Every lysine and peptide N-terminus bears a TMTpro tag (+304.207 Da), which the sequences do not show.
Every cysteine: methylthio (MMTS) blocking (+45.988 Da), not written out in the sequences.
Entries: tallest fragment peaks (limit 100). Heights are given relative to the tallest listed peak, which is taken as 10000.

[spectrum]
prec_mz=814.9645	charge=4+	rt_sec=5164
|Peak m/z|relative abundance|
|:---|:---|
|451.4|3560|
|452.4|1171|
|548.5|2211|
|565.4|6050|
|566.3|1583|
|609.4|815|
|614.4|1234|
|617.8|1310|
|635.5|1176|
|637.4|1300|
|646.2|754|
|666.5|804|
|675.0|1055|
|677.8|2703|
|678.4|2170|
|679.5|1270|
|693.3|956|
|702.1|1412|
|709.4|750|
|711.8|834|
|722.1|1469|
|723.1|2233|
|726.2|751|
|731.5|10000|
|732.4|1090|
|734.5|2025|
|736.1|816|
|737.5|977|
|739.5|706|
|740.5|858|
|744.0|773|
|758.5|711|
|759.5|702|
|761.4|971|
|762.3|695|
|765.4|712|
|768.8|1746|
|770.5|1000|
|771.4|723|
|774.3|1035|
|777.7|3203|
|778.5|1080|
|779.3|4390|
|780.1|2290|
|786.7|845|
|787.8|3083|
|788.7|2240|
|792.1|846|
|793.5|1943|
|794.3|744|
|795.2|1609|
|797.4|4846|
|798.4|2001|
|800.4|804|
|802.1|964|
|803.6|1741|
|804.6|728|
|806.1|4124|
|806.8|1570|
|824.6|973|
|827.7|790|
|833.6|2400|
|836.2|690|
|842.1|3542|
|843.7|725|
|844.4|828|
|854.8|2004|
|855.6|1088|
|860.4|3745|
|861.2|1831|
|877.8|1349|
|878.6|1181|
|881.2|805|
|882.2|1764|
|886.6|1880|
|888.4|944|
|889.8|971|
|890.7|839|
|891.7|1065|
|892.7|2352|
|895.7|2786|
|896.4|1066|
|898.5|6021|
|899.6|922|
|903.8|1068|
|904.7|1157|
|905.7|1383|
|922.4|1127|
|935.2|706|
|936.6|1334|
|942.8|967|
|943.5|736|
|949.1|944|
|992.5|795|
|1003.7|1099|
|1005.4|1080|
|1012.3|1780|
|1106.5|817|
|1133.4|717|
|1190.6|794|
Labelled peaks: [(451.4, "y1 +K"), (565.4, "y2 +N"), (678.4, "y3 +L"), (793.5, "y4 +D"), (842.1, "y9++"), (898.5, "y10++ +I"), (1012.3, "y12++ +NL"), (1133.4, "y14++ +NQ"), (878.6, "b6"), (992.5, "b7 +N"), (1106.5, "b8 +N"), (675.0, "b10++ +QN"), (731.5, "b11++ +L"), (787.8, "b12++ +I"), (895.7, "b14++ +QS"), (452.4, "y1 isotope"), (566.3, "y2 isotope"), (679.5, "y3 isotope"), (794.3, "y4 isotope")]
Likeliest peptide: SNASLTNNQNLIQSLKEDLNK (high)
Mass error: +1.4 ppm
Cleavages seen: 12 of 20
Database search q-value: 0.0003
Source protein: Nucleoprotein TPR (TPR, P12270)
Residues: 1385-1405
Organism: Homo sapiens
Precursor neutral mass: 3255.829 Da

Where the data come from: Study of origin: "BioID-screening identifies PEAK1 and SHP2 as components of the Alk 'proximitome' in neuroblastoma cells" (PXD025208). The sample was sourced from Homo sapiens. Sample details: strain: neuroblastoma cell line expressing inducible ALK-BirA*; material: cells; extract: streptavidin pull-down of biotinylated proteins. Proteolysis was carried out with trypsin. The instrument in this experiment was Orbitrap Fusion Lumos; ions were fragmented by CID. Low-resolution MS/MS; allow 0.5 m/z on fragment masses.